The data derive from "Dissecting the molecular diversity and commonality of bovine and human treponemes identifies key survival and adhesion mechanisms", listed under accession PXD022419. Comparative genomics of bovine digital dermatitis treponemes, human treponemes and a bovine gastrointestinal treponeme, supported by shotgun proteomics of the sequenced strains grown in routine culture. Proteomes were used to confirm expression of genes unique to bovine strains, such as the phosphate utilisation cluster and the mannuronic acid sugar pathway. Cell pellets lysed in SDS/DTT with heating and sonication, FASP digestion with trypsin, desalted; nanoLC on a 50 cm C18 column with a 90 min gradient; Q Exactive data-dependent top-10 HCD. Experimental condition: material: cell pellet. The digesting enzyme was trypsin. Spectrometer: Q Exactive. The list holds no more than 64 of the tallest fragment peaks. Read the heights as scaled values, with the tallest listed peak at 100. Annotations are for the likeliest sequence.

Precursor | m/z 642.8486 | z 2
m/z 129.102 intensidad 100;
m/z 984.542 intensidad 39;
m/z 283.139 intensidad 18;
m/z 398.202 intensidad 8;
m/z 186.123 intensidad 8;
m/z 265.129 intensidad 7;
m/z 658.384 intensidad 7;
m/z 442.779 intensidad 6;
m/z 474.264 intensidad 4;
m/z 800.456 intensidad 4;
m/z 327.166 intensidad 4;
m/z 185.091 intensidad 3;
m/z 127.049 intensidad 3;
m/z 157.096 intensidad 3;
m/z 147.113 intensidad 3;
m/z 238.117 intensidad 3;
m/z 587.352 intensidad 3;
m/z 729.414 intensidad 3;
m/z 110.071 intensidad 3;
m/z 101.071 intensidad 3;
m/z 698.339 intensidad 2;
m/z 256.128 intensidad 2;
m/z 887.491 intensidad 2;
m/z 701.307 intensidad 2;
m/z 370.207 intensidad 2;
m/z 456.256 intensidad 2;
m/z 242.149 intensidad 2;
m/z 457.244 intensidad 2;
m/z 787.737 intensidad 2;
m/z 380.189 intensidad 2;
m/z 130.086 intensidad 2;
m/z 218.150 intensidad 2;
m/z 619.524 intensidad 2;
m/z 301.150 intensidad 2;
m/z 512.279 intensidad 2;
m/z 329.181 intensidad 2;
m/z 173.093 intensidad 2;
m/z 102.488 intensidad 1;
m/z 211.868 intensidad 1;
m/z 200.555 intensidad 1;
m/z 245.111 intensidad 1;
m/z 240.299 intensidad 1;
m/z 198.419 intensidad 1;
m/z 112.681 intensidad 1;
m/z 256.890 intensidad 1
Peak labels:
147.113 y1+
218.150 y2+
474.264 y4+
587.352 y5+
658.384 y6+
729.414 y7+
800.456 y8+
887.491 y9+
984.542 y10+
301.150 b3+
398.202 b4+
698.339 b8+
129.102 y1-H2O+
130.086 y1-NH3+
329.181 y3-NH3+
456.256 y4-H2O+
457.244 y4-NH3+
283.139 b3-H2O+
380.189 b4-H2O+
370.207 a4+
238.117 internal-PSA-H2O
256.128 internal-PSA
327.166 internal-PSAA
101.071 Q immonium
Peptide call: N[+0.9840]GKPSAAALQQAK
Match probability: 0.98
Other candidates: -
Formula: C54H93N17O19; Calculated monoisotopic mass: 1283.6834 Da; Precursor mass error: -0.6 ppm; Bonds covered: 9 of 12; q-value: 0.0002; Neutral mass: 1283.683 Da